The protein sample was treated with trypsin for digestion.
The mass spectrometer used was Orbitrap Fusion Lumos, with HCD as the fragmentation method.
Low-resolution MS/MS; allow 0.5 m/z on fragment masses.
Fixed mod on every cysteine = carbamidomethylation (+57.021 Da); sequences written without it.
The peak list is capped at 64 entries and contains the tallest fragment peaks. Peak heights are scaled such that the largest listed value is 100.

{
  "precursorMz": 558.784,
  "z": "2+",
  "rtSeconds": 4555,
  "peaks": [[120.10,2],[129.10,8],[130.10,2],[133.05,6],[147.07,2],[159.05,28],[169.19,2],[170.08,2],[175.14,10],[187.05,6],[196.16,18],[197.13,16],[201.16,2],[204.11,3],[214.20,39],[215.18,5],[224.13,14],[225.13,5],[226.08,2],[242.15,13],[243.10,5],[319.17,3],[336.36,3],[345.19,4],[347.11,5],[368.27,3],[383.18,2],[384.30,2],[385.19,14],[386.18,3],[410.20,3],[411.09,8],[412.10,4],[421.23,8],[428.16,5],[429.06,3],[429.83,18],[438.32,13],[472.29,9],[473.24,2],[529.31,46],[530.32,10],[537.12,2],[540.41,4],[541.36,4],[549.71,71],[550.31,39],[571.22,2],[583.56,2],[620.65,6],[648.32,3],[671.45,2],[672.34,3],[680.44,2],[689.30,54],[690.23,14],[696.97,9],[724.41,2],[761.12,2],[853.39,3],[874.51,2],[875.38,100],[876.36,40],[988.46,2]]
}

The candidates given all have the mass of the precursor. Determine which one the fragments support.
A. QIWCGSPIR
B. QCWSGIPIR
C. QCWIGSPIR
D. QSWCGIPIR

A, which is QIWCGSPIR. In terms of matched b and y ions, the counts are 11 for A, 3 for B, 5 for C and 3 for D.

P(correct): 99%
Peak identities:
- 875.38: y7
- 549.71: precursor-H2O(2+)
- 689.30: y6
- 529.31: y5
- 876.36: y7+i
- 214.20: a2
- 159.05: imm(W)
- 690.23: y6+i
- 224.13: b2-H2O
- 385.19: y3
- 242.15: b2
- 438.32: y7(2+)
- 530.32: y5+i
- 175.14: y1
- 472.29: y4
- 411.09: b3-NH3
- 428.16: b3
- 345.19: y6(2+)
- 672.34: y6-NH3
- 368.27: y3-NH3
- 410.20: b3-H2O
- 386.18: y3+i
- 988.46: y8
- 473.24: y4+i
- 571.22: b4-NH3